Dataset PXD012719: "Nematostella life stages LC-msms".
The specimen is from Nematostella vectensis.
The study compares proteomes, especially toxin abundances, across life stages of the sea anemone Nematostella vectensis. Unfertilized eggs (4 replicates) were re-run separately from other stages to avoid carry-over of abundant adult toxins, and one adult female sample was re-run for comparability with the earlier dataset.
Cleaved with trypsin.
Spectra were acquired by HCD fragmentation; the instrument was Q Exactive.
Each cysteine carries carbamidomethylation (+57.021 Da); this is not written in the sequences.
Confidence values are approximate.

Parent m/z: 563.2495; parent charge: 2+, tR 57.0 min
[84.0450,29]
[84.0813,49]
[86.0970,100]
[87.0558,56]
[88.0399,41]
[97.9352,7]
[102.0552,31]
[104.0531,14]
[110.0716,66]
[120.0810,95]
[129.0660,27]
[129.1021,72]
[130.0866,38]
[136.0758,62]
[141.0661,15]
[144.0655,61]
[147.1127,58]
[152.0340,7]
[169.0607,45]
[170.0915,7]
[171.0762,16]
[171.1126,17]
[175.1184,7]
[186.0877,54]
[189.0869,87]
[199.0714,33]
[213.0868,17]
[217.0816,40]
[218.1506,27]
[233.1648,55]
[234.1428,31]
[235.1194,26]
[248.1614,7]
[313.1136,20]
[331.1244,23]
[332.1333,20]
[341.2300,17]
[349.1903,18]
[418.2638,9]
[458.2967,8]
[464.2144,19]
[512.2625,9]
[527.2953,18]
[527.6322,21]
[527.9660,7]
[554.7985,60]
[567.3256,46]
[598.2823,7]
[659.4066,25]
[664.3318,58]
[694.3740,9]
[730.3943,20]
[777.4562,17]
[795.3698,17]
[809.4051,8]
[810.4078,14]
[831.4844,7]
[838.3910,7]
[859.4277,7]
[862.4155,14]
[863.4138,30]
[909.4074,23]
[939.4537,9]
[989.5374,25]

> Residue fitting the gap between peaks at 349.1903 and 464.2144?
Gap 115.0241: aspartate (D), residue mass 115.0269.

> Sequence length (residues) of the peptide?
10 amino acid residues.

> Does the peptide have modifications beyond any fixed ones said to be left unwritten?
Negative.

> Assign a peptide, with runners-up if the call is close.
DTNMTVDMAK
Confidence: high, 99%

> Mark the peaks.
189.0869: a2 | 129.1021: y1-H2O | 147.1127: y1 | 664.3318: y6 | 87.0558: immonium N | 84.0813: immonium K-NH3 | 88.0399: a1 | 217.0816: b2 | 130.0866: y1-NH3 | 199.0714: b2-H2O | 218.1506: y2 | 909.4074: y8 | 331.1244: b3 | 313.1136: b3-H2O | 464.2144: y4 | 349.1903: y3 | 795.3698: y7 | 104.0531: immonium M
Further peaks fit a co-eluting peptide: RLAPEYETAAEALKK (3+), giving 341.2300: b3 | 567.3256: b5 | 659.4066: y6 | 859.4277: b7